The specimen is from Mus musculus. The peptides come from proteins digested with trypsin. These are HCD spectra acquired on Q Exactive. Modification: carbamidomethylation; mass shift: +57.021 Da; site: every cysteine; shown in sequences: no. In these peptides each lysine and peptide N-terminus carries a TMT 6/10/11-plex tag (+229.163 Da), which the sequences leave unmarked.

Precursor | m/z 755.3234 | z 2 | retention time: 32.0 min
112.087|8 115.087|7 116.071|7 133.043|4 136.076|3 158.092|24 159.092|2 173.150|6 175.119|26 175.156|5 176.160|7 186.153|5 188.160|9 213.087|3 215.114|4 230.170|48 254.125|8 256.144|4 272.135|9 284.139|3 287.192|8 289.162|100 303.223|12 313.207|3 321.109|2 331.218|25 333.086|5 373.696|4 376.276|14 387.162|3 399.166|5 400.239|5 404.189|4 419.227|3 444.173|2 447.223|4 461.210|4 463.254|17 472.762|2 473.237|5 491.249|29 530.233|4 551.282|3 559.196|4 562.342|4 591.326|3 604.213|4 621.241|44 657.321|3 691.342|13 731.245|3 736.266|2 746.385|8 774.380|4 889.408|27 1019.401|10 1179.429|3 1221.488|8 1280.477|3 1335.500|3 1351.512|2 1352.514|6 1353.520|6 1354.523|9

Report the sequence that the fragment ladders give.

Precursor record: m/z 755.3234 | charge 2+ | neutral mass 1508.632 Da.

The y ions, taken from the C-terminus, build up from water plus a proton (19.018):
y1 175.119: +156.101 = R
y(n) 289.162: +114.043 = tentatively N, or G + G
y(n) 404.189: +115.027 = D
y(n) 461.210: +57.021 = G
y(n) 621.241: +160.031 = C(+57.02)
y(n) 736.266: +115.025 = D
y(n) 1019.401: +283.135 = a gap, perhaps P + W
y(n) 1179.429: +160.028 = C(+57.02)
How far from the last y ion to MH+? 330.21 = T with the terminal +229.16

The b-ion series, read from the N-terminus, with a start of 1.007 (one proton):
b1 331.218: +330.211 = T with the terminal +229.16
b2 491.249: +160.031 = C(+57.02)
b4 774.380: +283.131 = a gap, perhaps P + W
b5 889.408: +115.028 = D
b(n) 1221.488: +332.080 = a gap, not read here
Last b ion to whole peptide (MH+, less water): 270.14 = a gap, perhaps N + R

The steps fix TC<283.131>DCGD<114.043>R, where a mass stands for residues that they leave open.

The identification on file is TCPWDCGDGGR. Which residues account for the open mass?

PW weighs 283.132, for the gap of 283.131.
GG weighs 114.043, for the gap of 114.043.
Calculated mass 1508.634 Da; observed 1508.632 Da.

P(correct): 0.99
Identified fragments: 289.162 is y3, 230.170 is whole tag, 621.241 is y6, 491.249 is b2, 889.408 is b5, 175.119 is y1, 331.218 is b1, 158.092 is y1-NH3, 463.254 is a2, 303.223 is a1, 1019.401 is y9, 272.135 is y3-NH3, 112.087 is R-NH3 immonium, 1221.488 is b8, 746.385 is a4, 473.237 is b2-H2O, 399.166 is int. PWD, 333.086 is int. DCG, 604.213 is y6-NH3, 774.380 is b4, 215.114 is y2-NH3, 133.043 is C(cam) immonium, 256.144 is int. PW-CO, 461.210 is y5, 559.196 is int. CPWD, 404.189 is y4, 284.139 is int. PW, 387.162 is y4-NH3, 731.245 is int. PWDCGD, 1179.429 is y10, 159.092 is W immonium, 444.173 is int. CPW, 736.266 is y7